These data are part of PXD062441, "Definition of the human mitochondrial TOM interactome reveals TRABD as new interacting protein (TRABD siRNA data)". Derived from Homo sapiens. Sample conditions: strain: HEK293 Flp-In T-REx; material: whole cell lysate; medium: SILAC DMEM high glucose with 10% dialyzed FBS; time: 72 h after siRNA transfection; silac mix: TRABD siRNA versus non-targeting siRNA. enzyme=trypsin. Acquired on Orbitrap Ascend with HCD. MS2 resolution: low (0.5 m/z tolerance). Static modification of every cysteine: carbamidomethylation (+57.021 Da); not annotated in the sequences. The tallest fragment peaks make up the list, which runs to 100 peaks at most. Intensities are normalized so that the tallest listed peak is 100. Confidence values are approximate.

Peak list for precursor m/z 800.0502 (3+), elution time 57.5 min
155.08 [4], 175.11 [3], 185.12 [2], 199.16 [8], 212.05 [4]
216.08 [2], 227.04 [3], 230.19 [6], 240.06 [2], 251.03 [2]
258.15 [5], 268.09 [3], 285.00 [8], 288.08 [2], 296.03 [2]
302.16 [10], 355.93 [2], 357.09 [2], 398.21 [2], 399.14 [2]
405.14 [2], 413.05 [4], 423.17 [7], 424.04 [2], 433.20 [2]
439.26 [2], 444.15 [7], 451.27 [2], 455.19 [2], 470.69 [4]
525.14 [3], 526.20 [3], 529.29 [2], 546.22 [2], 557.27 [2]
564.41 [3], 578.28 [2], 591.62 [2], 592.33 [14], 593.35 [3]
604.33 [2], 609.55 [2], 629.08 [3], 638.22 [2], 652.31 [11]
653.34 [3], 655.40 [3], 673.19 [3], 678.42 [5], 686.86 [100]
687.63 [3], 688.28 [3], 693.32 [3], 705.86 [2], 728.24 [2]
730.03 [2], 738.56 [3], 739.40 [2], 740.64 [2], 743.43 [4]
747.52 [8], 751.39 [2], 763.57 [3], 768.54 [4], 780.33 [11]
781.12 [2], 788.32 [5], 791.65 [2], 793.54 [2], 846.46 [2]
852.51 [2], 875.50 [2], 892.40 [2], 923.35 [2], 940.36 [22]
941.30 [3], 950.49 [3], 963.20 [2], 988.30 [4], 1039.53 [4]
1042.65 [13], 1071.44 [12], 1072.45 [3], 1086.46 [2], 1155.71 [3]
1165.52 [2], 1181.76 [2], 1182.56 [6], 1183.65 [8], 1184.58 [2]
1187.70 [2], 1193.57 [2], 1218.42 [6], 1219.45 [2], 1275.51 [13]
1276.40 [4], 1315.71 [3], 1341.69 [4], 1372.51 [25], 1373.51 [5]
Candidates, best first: {"SHYADVDPENQNFLLESNLGK[Label:13C(6)15N(2)]": 0.85}
Molecular formula: C98[13C]6H156N26[15N]2O37; Calculated monoisotopic mass: 2397.1328 Da; Error: -1.7 ppm; Matched intensity: 5%; Taxon: Homo sapiens; Precursor neutral mass: 2397.129 Da
Ions assigned: 155.08 = y1, 212.05 = y2, 439.26 = y4, 526.20 = y5, 673.19 = b6, 768.54 = y7, 788.32 = b7